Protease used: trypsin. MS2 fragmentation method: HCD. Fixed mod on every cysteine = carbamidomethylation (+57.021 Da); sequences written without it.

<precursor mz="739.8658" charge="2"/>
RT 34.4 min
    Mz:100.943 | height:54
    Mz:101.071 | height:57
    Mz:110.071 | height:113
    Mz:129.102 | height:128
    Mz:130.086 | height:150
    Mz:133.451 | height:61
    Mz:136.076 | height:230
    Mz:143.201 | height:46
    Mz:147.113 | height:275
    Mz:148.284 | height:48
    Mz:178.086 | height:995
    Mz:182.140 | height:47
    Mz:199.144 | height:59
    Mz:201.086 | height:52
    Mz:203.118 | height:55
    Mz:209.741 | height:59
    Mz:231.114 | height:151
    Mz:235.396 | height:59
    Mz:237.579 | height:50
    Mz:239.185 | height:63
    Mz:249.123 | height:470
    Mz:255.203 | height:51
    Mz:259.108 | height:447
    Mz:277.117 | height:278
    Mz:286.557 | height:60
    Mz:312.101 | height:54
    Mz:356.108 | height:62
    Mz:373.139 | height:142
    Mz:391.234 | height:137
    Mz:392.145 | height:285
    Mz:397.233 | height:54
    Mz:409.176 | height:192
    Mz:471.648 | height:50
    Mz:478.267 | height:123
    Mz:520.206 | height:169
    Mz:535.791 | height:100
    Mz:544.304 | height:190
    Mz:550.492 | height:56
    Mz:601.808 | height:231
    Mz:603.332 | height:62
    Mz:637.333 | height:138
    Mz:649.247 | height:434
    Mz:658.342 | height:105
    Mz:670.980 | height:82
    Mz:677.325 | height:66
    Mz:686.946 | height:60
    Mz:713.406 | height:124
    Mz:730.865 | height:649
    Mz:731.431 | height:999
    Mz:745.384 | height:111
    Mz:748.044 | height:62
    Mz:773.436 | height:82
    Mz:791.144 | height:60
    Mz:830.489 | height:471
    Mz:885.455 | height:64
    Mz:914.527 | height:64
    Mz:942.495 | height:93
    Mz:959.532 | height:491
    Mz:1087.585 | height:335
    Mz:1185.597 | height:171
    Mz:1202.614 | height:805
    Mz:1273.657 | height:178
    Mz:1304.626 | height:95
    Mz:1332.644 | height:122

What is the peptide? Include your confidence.
[Acetyl]-YADQEVPRSPFK
Estimated confidence: secure, 99%

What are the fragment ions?
147.11 is y1, 391.23 is y3, 478.27 is y4, 731.43 is y6, 830.49 is y7, 959.53 is y8, 1087.59 is y9, 544.30 is y9(2+), 1202.61 is y10, 601.81 is y10(2+), 1273.66 is y11, 637.33 is y11(2+), 277.12 is b2, 392.15 is b3, 520.21 is b4, 649.25 is b5, 1332.64 is b11, 129.10 is y1-H2O, 130.09 is y1-NH3, 713.41 is y6-H2O, 942.50 is y8-NH3, 535.79 is y9-NH3(2+), 1185.60 is y10-NH3, 259.11 is b2-H2O, 178.09 is a1, 249.12 is a2, 1304.63 is a11, 730.87 is prec-H2O(2+), 373.14 is internal-DQE, 101.07 is imm(Q), 136.08 is imm(Y)

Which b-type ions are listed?
b2, b3, b4, b5 and b11.